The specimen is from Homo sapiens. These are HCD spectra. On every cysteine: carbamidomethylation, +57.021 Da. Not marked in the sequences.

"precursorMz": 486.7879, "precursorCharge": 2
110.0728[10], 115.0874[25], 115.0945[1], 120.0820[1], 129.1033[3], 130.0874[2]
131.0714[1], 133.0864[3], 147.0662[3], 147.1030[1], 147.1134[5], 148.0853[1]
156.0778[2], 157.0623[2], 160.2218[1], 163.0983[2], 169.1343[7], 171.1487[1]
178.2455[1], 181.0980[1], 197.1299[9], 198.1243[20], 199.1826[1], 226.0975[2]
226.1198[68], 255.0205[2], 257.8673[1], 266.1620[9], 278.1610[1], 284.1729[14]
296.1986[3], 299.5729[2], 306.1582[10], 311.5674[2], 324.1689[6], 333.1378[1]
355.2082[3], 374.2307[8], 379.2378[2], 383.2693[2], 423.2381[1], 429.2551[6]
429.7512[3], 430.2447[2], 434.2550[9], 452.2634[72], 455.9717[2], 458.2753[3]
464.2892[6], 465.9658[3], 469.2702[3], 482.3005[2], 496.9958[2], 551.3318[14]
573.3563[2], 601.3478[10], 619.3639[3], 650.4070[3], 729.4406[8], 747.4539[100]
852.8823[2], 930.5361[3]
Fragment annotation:
m/z 147.1134: y1
m/z 284.1729: y2
m/z 355.2082: y3
m/z 452.2634: y4
m/z 551.3318: y5
m/z 650.4070: y6
m/z 747.4539: y7
m/z 374.2307: y7 2+
m/z 226.1198: b2
m/z 129.1033: y1-H2O
m/z 130.0874: y1-NH3
m/z 266.1620: y2-H2O
m/z 434.2550: y4-H2O
m/z 429.7512: y8-NH3 2+
m/z 198.1243: a2
m/z 169.1343: int(PV-CO)
m/z 197.1299: int(PV)
m/z 296.1986: int(PVV)
m/z 306.1582: int(PAH)
m/z 464.2892: int(PVVPA)
m/z 601.3478: int(PVVPAH)
m/z 110.0728: immonium H
Proposed peptides:
* PQPVVPAHK (near certain)
PTMs: none | Calculated monoisotopic mass: 971.5553 Da | Bonds covered: 7 of 8 | Protein: Nucleoporin NUP35 (NUP35, Q8NFH5) | Protein positions: 75-83 | Precursor neutral mass: 971.561 Da | Order taken from the database: P1-Q2